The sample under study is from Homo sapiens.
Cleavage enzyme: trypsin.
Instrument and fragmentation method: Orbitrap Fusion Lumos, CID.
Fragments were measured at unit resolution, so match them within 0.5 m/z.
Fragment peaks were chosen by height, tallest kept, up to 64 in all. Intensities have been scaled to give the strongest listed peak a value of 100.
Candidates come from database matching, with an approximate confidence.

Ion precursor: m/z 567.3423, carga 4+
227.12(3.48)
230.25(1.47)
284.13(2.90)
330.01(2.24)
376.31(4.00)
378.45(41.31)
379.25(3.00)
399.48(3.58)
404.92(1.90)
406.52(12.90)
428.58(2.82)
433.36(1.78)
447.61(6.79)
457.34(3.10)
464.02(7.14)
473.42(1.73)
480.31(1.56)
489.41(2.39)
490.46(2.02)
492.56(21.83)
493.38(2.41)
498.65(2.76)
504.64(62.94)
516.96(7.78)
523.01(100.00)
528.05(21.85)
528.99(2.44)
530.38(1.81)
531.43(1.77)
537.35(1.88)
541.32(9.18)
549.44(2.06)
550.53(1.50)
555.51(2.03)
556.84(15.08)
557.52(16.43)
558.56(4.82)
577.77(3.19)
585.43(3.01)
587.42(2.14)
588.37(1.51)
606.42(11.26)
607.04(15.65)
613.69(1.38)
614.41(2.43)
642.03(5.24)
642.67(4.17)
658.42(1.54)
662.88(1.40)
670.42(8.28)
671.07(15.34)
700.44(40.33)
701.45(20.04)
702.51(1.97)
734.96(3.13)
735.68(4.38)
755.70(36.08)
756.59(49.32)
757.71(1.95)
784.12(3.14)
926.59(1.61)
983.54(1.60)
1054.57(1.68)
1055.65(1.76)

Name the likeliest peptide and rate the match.
1) (tmt)-AAAAVSGALGRAGWRLLQLR, probability 90%

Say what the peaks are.
y9 2+ 556.84 | y13 2+ 755.70 | y14 2+ +G 784.12 | y14 3+ 523.01 | b6 700.44 | b11 2+ 577.77 | b13 2+ +AG 642.03 | b14 2+ +W 734.96 | b6 isotope 701.45

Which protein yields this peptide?
Ubiquinone biosynthesis protein COQ9, mitochondrial (COQ9, O75208), residues 2 to 21.

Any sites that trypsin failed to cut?
Number missed: 2, directly after R11 and R15.